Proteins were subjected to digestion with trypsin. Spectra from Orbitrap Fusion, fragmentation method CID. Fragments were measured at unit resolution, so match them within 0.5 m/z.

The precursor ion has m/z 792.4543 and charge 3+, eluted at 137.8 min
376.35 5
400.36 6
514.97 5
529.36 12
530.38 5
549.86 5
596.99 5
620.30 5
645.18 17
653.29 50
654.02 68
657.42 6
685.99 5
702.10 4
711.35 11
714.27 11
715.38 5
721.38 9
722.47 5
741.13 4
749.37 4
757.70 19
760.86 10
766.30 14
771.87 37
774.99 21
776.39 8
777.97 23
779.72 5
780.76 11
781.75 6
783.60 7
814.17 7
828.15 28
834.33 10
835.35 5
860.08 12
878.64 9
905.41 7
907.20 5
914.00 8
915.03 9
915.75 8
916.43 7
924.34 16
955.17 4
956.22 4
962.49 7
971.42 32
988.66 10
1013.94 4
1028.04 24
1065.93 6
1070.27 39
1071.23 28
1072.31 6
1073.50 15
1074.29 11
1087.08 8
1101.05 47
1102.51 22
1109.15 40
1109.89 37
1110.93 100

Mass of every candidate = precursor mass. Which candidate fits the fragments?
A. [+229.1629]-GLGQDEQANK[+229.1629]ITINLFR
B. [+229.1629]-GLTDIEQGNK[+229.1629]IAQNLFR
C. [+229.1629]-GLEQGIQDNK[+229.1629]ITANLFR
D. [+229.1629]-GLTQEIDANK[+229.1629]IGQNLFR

The peptide is [+229.1629]-GLEQGIQDNK[+229.1629]ITANLFR (C).

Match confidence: almost certain, 99%
Explained peaks:
400.36,b2
529.36,b3
530.38,b3 isotope
620.30,y5
653.29,y9^2+
657.42,b4
711.35,y10^2+
714.27,b5
715.38,b5 isotope
721.38,y6
722.47,y6 isotope
771.87,b10^2+
774.99,y11^2+
828.15,b11^2+
834.33,y7
835.35,y7 isotope
860.08,y13^2+
878.64,b12^2+
914.00,b13^2+
915.03,y14-18^2+
924.34,y14^2+
971.42,b14^2+
988.66,y15^2+
1028.04,b15^2+
1070.27,b8
1071.23,b8 isotope
1101.05,b16^2+